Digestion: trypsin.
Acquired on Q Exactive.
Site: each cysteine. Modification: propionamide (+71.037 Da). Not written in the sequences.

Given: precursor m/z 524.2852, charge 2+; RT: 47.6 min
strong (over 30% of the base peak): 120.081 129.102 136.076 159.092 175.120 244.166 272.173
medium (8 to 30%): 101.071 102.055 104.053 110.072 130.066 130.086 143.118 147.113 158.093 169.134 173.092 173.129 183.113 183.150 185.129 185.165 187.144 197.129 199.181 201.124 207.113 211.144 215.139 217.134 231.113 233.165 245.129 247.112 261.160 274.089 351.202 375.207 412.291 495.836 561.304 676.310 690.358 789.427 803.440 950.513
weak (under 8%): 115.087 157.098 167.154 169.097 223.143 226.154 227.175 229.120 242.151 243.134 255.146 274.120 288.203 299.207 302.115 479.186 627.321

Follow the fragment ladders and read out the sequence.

The 2+ precursor at m/z 524.2852 corresponds to a neutral mass of 1046.556 Da.

The y series goes from the C-terminus, and its starting value is water plus a proton (19.018):
y1 175.120: +156.102 = R
y2 288.203: +113.083 = L/I
y ion 690.358: +402.155 = a gap (residues unknown)
y ion 803.440: +113.082 = L/I
y ion 950.513: +147.073 = F
Taking the last y ion from MH+ leaves 97.05 = P

Reading, N- to C-terminus: PFL[402.155 Da]LR (unresolved stretches are given as masses). Leu and Ile weigh the same, so both are written L.

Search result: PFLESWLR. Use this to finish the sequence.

Gap 402.155 -> ESW (402.154)
Total: 1046.555 Da calculated, 1046.556 Da from the precursor.

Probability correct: 0.99
Peak labels:
- 120.081: imm(F)
- 175.120: y1
- 159.092: imm(W)
- 217.134: a2
- 803.440: y6
- 245.129: b2
- 950.513: y7
- 690.358: y5
- 158.093: y1-NH3
- 102.055: imm(E)
- 288.203: y2